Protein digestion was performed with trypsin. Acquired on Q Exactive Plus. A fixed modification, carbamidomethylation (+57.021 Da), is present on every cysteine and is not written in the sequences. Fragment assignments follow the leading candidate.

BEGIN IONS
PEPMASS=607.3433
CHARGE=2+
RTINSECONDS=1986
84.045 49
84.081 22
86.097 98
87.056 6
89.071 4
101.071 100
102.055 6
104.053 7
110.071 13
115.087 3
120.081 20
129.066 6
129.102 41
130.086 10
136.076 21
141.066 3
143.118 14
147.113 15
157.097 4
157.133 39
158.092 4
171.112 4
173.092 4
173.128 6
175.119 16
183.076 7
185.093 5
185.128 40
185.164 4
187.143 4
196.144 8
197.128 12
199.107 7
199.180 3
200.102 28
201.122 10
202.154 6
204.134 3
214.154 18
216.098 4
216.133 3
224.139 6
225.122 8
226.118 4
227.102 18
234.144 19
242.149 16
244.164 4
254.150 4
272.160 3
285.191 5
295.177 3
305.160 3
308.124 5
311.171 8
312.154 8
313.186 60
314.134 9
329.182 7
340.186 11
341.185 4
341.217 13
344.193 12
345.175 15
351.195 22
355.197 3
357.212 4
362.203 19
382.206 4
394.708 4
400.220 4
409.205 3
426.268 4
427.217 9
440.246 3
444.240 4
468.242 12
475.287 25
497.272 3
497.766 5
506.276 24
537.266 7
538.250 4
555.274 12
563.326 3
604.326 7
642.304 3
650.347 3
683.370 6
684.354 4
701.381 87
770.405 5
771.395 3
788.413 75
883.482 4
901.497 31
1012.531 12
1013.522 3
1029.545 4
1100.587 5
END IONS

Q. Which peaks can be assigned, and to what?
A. 101.071 = imm Q, 86.097 = imm L/I, 701.381 = y(6), 788.413 = y(7), 313.186 = b(3), 84.045 = imm E-H2O, 129.102 = y(1)-H2O, 185.128 = b(2), 157.133 = a(2), 901.497 = y(8), 200.102 = internal AQ, 475.287 = y(4), 506.276 = y(9)-H2O²⁺, 84.081 = imm K-NH3, 351.195 = y(6)²⁺, 362.203 = y(3), 234.144 = y(2), 214.154 = internal QL-CO, 227.102 = internal PE, 242.149 = internal QL, 345.175 = y(3)-NH3, 147.113 = y(1), 1012.531 = y(9)-NH3, 555.274 = internal PELQS, 468.242 = internal PELQ, 344.193 = y(3)-H2O, 340.186 = internal PEL, 130.086 = y(1)-NH3, 201.122 = internal LS, 314.134 = internal SPE, 427.217 = internal LSPE, 311.171 = internal QLS-H2O, 199.107 = internal PE-CO, 329.182 = internal QLS, 604.326 = y(5), 102.055 = imm E, 173.128 = internal LS-CO, 683.370 = y(6)-H2O, 770.405 = y(7)-H2O, 1100.587 = y(10), 185.093 = internal SP, 285.191 = a(3), 883.482 = y(8)-H2O, 426.268 = b(4), 157.097 = internal SP-CO, 684.354 = y(6)-NH3, 400.220 = internal AQLS, 216.098 = internal QS, 394.708 = y(7)²⁺, 216.133 = y(2)-H2O, 295.177 = b(3)-H2O

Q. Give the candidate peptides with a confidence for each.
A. LAQLSPELQSK (prob. 0.99)

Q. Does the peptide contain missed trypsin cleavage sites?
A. No missed sites.